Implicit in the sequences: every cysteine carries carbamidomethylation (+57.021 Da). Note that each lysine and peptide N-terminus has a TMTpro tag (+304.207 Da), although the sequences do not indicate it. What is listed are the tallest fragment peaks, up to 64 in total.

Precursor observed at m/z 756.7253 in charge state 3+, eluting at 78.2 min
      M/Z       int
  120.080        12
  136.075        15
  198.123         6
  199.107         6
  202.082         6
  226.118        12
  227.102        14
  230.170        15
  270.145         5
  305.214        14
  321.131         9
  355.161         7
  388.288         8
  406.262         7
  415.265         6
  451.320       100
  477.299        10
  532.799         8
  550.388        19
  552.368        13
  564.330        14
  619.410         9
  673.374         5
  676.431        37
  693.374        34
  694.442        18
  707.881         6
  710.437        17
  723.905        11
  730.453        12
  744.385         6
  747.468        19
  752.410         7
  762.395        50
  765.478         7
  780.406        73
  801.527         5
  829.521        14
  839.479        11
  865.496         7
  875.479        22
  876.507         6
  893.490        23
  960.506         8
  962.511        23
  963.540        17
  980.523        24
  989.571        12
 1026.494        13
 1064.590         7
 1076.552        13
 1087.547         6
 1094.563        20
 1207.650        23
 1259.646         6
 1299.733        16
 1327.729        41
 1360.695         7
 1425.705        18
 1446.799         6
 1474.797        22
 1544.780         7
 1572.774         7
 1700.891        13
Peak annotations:
- y1, 451.320
- b5, 780.406
- b5-H2O, 762.395
- y4-H3PO4, 676.431
- b4, 693.374
- b7, 980.523
- b6, 893.490
- b7-H2O, 962.511
- b9, 1207.650
- b6-H2O, 875.479
- b8, 1094.563
- y5-H3PO4, 747.468
- y2, 550.388
- y7-H3PO4, 963.540
- b3, 564.330
- tag ion, 305.214
- b8-H2O, 1076.552
- b2, 477.299
- y3-H3PO4, 619.410
- b1, 406.262
- a6, 865.496
- a5, 752.410
- internal SN, 202.082
- y6-H3PO4, 876.507
Candidates, best first:
  TASESISNLSEAGS(ph)VK	likely
  TASESISNLS(ph)EAGSVK	long shot
Same sequence; the site is what is uncertain.
Protein: CAP-Gly domain-containing linker protein 1 (Clip1, Q922J3)
Protein positions: 190-205
Protein's organism: Mus musculus
Neutral mass: 2267.154 Da

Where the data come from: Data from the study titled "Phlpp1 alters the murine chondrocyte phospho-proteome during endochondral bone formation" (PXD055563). Sampled organism(s): Mus musculus. Digested with trypsin. Which instrument? Orbitrap Fusion Lumos.